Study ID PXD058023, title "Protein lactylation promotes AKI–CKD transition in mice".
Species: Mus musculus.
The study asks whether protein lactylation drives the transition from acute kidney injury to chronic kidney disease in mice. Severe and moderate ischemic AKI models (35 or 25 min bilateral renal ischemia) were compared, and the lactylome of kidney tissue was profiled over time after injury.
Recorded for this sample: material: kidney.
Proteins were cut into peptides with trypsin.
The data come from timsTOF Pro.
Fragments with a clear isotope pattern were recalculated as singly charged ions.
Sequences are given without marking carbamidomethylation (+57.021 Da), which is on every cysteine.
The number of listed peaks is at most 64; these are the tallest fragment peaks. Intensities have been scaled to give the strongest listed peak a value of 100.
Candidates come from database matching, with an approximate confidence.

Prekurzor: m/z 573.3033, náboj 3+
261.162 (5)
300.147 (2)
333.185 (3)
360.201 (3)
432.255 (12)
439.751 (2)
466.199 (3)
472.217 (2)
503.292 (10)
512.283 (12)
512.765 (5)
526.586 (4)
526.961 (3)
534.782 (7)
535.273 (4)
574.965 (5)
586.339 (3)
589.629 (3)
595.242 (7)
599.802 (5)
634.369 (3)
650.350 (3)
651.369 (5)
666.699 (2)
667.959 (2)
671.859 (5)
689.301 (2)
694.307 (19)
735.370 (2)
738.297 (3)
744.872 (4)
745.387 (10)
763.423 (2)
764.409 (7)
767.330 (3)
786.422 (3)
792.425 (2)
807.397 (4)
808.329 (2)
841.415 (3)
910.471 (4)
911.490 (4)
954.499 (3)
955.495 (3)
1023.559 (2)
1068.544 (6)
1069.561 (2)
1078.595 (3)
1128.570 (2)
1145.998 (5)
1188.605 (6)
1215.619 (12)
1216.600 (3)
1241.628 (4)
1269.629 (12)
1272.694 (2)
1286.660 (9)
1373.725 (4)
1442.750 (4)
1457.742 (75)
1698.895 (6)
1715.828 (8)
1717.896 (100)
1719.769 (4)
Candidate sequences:
1) FLDAGHK(+72.02)LNFAVASR (prob. 85%)
2) other (prob. 15%)
Mods: lactylation on K7 | Chemical formula: C78H120N22O22 | Calculated mass: 1716.8948 Da | Mass error: -3.9 ppm | Source protein: Protein disulfide-isomerase A3 (Pdia3, P27773) | Protein's organism: Mus musculus | Neutral mass: 1716.888 Da
Peaks accounted for: b(2) 261.16; y(3) 333.19; y(4) 432.26; y(5) 503.29; b(9)++ 534.78; b(10)-NH3++ 599.80; y(6) 650.35; y(12)++ 671.86; y(7) 764.41; b(7) 841.42; b(8) 954.50; b(8) isotope 955.50; b(9) 1068.54; b(10) 1215.62; b(11)-NH3 1269.63; b(11) 1286.66; y(13) 1457.74; prec 1717.90